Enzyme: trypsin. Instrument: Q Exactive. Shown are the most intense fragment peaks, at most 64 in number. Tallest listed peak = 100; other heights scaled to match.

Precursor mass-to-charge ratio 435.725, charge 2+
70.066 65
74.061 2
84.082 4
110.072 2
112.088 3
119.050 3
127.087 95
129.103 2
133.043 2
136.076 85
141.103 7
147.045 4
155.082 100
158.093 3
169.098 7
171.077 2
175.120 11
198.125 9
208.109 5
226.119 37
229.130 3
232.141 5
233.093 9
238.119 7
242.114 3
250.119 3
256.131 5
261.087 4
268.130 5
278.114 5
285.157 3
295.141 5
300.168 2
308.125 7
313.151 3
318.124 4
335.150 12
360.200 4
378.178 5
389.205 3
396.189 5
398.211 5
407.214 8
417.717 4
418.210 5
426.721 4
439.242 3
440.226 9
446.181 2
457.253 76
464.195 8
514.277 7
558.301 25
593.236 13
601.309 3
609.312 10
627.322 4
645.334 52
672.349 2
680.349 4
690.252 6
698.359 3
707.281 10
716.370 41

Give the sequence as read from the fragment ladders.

Since the precursor at m/z 435.725 has charge 2+, its neutral mass is 869.435 Da.

y ladder, starting at 19.018 for water plus a proton, read from the C-terminus:
y1 175.120: +156.102 = R
y2 232.141: +57.021 = G
y3 360.200: +128.059 = Q
y4 457.253: +97.053 = P
y5 558.301: +101.048 = T
y6 645.334: +87.033 = S
y7 716.370: +71.036 = A
End of the y ladder to MH+: 154.07 = perhaps G + P (order unknown)

Starting from a proton (1.007), the b series reads from the N-terminus:
b2 155.082: +154.075 = perhaps G + P (order unknown)
b3 226.119: +71.037 = A
b4 313.151: +87.032 = S

These steps get as far as [154.075]ASTPQGR, leaving the gaps open.

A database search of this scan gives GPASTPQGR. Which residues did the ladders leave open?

The gap of 154.075 is GP, calculated 154.074.
Peptide mass: 869.436 Da (calculated).

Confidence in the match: 0.99
Assignments: 70.066 imm(P), 74.061 imm(T), 112.088 imm(R-NH3), 127.087 a2, 141.103 int PA-CO, 155.082 b2, 158.093 y1-NH3, 169.098 int PA, 175.120 y1, 198.125 a3, 208.109 b3-H2O, 226.119 b3, 229.130 y4++, 232.141 y2, 238.119 int PAS-H2O, 256.131 int PAS, 285.157 a4, 295.141 b4-H2O, 313.151 b4, 360.200 y3, 396.189 b5-H2O, 398.211 y8-H2O++, 407.214 y8++, 426.721 p-H2O++, 439.242 y4-H2O, 440.226 y4-NH3, 457.253 y4, 558.301 y5, 627.322 y6-H2O, 645.334 y6, 698.359 y7-H2O, 716.370 y7